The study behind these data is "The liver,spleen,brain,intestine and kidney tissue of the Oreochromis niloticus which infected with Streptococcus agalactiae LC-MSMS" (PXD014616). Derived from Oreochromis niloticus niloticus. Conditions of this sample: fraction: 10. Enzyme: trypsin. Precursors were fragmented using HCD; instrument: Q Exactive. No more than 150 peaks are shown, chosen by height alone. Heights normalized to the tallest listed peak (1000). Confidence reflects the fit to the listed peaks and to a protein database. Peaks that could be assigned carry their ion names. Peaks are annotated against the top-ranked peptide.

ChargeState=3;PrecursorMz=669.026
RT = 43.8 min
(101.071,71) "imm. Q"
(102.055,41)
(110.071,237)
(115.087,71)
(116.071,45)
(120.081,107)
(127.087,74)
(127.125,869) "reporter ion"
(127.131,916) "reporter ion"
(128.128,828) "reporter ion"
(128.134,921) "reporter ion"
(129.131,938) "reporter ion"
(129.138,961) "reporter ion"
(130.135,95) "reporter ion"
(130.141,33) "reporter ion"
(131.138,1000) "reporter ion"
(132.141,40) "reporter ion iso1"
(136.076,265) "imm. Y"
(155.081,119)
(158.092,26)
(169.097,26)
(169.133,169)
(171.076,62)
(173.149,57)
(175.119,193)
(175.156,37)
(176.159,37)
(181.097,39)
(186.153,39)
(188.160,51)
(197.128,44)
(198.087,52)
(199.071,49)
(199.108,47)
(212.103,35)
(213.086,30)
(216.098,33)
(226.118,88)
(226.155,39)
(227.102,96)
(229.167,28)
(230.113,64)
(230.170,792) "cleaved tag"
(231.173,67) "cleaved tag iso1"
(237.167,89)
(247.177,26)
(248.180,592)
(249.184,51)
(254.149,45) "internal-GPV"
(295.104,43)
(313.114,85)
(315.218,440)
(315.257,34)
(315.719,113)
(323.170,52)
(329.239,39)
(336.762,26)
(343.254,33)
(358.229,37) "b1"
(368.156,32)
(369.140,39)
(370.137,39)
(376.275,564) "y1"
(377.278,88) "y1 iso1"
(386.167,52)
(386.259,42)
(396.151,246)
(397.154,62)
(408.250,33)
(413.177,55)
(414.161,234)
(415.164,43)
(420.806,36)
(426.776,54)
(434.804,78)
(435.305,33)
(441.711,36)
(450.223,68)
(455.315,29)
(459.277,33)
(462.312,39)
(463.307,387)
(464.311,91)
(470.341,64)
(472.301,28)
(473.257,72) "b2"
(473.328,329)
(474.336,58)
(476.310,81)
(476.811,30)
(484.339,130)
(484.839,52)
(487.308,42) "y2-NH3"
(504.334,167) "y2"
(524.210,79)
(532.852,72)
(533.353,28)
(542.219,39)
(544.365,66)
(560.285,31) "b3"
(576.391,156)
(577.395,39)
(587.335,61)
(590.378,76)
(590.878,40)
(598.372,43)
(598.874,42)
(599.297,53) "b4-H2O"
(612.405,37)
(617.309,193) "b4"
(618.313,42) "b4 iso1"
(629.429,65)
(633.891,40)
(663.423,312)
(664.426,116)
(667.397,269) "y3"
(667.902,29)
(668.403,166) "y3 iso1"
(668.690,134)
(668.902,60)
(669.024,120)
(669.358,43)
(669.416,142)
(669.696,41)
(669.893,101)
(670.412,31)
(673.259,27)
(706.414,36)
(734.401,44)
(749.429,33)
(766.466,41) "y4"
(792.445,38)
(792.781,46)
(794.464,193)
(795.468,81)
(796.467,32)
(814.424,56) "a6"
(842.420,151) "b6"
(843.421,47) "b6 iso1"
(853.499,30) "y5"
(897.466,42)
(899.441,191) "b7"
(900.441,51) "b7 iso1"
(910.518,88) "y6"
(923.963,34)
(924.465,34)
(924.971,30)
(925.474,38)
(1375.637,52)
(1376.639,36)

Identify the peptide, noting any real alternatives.
(+229.16)-QDSGPQGPVGSVYQK(+229.16) - near certain

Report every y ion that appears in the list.
y1, y2, y3, y4, y5 and y6.

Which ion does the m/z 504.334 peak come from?
The signal at m/z 504.334 is annotated y2: the last 2 residues (QK), charge 1+.